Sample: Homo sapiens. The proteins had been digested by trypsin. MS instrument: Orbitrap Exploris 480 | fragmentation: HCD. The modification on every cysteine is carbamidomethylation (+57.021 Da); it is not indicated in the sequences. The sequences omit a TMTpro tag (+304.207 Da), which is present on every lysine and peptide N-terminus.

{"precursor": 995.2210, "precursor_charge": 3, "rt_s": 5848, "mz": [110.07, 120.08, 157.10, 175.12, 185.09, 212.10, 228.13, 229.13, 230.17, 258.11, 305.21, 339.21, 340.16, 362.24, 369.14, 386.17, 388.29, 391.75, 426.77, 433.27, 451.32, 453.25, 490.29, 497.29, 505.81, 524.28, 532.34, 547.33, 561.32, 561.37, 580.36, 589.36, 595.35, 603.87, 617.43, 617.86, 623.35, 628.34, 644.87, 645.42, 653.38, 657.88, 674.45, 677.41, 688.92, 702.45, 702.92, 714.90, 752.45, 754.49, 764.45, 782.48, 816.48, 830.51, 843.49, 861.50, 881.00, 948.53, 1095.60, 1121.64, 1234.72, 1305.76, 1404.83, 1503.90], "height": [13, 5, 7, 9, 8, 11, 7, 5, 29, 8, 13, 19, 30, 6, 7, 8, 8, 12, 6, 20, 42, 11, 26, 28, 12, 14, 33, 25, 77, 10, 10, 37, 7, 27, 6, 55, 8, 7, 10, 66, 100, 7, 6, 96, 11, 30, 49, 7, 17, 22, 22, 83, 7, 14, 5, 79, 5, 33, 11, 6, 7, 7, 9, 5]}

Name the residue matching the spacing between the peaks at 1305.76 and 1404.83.
Gap: 99.07 | Match: valine (V) | Residue mass: 99.07

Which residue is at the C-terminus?
K, that is, lysine.

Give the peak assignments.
{"110.07": "imm. H", "120.08": "imm. F", "157.10": "internal SP-28", "185.09": "internal SP", "212.10": "internal PN", "228.13": "internal VQ", "258.11": "internal QE", "305.21": "cleaved tag", "339.21": "y3^2+", "340.16": "internal PNQ", "386.17": "internal QEQ", "391.75": "b4^2+", "433.27": "b1", "451.32": "y1", "453.25": "internal PNQI", "497.29": "b6^2+", "524.28": "internal PNQIA", "532.34": "b2", "561.32": "b7^2+", "580.36": "y2", "617.43": "a3", "617.86": "b8^2+", "623.35": "internal PNQIAV", "644.87": "b9-17^2+", "645.42": "b3", "653.38": "b9^2+", "677.41": "y3", "702.92": "b10^2+", "752.45": "b11^2+", "754.49": "a4", "764.45": "y4", "782.48": "b4", "816.48": "b12^2+", "843.49": "y5-18", "861.50": "y5", "881.00": "b13^2+", "948.53": "y6", "1095.60": "y7", "1121.64": "b7", "1234.72": "b8", "1305.76": "b9", "1404.83": "b10", "1503.90": "b11"}

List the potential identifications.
{"QVIHPNQIAVVQEQFSPSPEK": "confident, 99%"}

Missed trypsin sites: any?
Count: 0.

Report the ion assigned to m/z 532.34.
At m/z 532.34 the ion is b2, which denotes the first 2 residues (QV), charge 1+.

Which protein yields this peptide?
Citramalyl-CoA lyase, mitochondrial (CLYBL, Q8N0X4), residues 270 to 290.